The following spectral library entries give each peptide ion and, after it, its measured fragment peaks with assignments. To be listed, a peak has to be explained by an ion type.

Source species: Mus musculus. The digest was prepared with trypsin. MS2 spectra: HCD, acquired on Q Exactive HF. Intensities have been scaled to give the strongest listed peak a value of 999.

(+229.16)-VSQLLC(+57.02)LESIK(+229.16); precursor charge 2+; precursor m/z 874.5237
1) 230.170,999 [cleaved tag]
2) 544.329,440 [b3]
3) 376.275,376 [y1]
4) 657.413,322 [b4]
5) 301.243,267 [a1]
6) 329.238,243 [b1]
7) 576.392,231 [y3]
8) 416.270,201 [b2]
9) 770.497,195 [b5]
10) 930.528,146 [b6]
11) 516.334,128 [a3]
12) 978.549,114 [y6]
13) 629.419,111 [a4]
14) 489.360,97 [y2]
15) 705.435,91 [y4]
16) 216.098,84 [SQ internal]
17) 818.519,84 [y5]
18) 274.122,75 [LC(+57.02) internal]
19) 902.534,73 [a6]
20) 1172.655,72 [b8]
21) 329.182,72 [SQL internal]
22) 1091.633,72 [y7]
23) 526.319,56 [b3-H2O]
24) 1043.612,49 [b7]
25) 1259.685,48 [b9]
26) 1419.806,41 [y10]
27) 246.127,39 [LC(+57.02)-CO internal]
28) 403.164,38 [C(+57.02)LE internal]
29) 133.043,38 [imm. C(cam)]
30) 388.275,33 [a2]
31) 387.206,33 [LLC(+57.02) internal]
32) 442.266,29 [SQLL internal]
33) 1204.718,27 [y8]
34) 687.424,26 [y4-H2O]
35) 742.503,26 [a5]
36) 398.260,24 [b2-H2O]
37) 1241.673,21 [b9-H2O]
38) 1015.616,17 [a7]
39) 1231.691,15 [a9]
40) 490.196,13 [C(+57.02)LES internal]
Conf.: 0.99

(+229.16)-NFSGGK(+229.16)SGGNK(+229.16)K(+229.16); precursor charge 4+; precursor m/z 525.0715
1) 230.170,999 [cleaved tag]
2) 344.213,174 [b1]
3) 376.276,173 [y1]
4) 316.218,69 [a1]
5) 463.286,68 [a2]
6) 491.281,59 [b2]
7) 578.313,55 [b3]
8) 120.081,53 [imm. F]
9) 1048.651,42 [y6]
10) 692.359,35 [b5]
11) 961.620,19 [y5]
12) 635.336,18 [b4]
13) 481.313,17 [y5^2]
Conf.: 0.99

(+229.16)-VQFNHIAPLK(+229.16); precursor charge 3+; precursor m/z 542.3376
1) 718.409,999 [b4]
2) 586.413,550 [y3]
3) 376.275,506 [y1]
4) 457.297,431 [b2]
5) 230.170,379 [cleaved tag]
6) 657.450,363 [y4]
7) 604.366,313 [b3]
8) 329.238,207 [b1]
9) 489.360,187 [y2]
10) 690.414,175 [a4]
11) 120.081,121 [imm. F]
12) 576.371,113 [a3]
13) 301.243,92 [a1]
14) 428.237,87 [b5^2]
15) 855.468,85 [b5]
16) 827.473,70 [a5]
17) 838.441,57 [b5-NH3]
18) 262.119,35 [FN internal]
19) 141.102,34 [AP-CO internal]
20) 169.097,28 [AP internal]
21) 429.302,27 [a2]
22) 770.533,25 [y5]
23) 419.723,24 [b5-NH3^2]
24) 293.710,20 [y3^2]
25) 639.439,14 [y4-H2O]
Conf.: 0.99

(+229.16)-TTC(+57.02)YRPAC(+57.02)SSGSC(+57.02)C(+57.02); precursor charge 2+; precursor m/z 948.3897
1) 230.170,999 [cleaved tag]
2) 133.043,545 [imm. C(cam)]
3) 179.049,541 [y1]
4) 339.079,498 [y2]
5) 894.434,426 [b5-NH3]
6) 331.218,410 [b1]
7) 303.223,273 [a1]
8) 592.296,242 [b3]
9) 329.128,186 [PAC(+57.02) internal]
10) 432.265,152 [b2]
11) 321.069,140 [y2-H2O]
12) 136.076,127 [imm. Y]
13) 1063.525,98 [b7-NH3 13C]
14) 404.271,87 [a2]
15) 985.316,85 [y9]
16) 564.301,83 [a3]
17) 727.364,80 [a4]
18) 1062.522,79 [b7-NH3]
19) 755.358,67 [b4]
20) 657.197,63 [y6]
21) 911.459,38 [b5]
22) 416.160,37 [PAC(+57.02)S internal]
Conf.: 0.99